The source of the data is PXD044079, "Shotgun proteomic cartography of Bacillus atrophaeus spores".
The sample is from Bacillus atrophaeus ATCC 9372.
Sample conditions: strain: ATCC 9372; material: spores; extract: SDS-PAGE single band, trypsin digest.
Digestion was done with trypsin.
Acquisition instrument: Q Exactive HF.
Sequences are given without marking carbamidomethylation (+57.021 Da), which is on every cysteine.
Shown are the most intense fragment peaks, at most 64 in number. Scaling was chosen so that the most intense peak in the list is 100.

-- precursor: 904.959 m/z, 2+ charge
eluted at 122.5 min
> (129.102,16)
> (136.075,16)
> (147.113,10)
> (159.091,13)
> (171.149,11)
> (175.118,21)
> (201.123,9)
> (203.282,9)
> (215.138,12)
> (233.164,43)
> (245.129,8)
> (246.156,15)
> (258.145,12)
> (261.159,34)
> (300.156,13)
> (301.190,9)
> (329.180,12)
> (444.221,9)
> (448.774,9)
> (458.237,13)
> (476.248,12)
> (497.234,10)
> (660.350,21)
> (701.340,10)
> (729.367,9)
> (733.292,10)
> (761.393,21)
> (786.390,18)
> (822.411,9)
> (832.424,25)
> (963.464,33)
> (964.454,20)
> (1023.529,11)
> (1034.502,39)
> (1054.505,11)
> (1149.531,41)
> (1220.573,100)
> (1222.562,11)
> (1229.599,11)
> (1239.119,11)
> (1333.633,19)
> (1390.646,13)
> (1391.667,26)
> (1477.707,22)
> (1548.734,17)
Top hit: FLASGIADAMATWVEAR, 90%
Modifications: none
Formula: C81H125N21O24S
Explained intensity: 65%
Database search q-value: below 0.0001
Taxon: Bacillus atrophaeus
Precursor neutral mass: 1807.903 Da
Order taken from the database: F1-L2, S4-G5, W13-E15
Explained peaks:
159.091 immonium W
175.118 y1+
233.164 a2+
246.156 y2+
258.145 internal SGI
261.159 b2+
300.156 internal IAD
329.180 internal LASG
458.237 b5-H2O+
476.248 b5+
660.350 y5+
761.393 y6+
822.411 y16-H2O++
832.424 y7+
963.464 y8+
1034.502 y9+
1149.531 y10+
1220.573 y11+
1333.633 y12+
1477.707 y14+
1548.734 y15+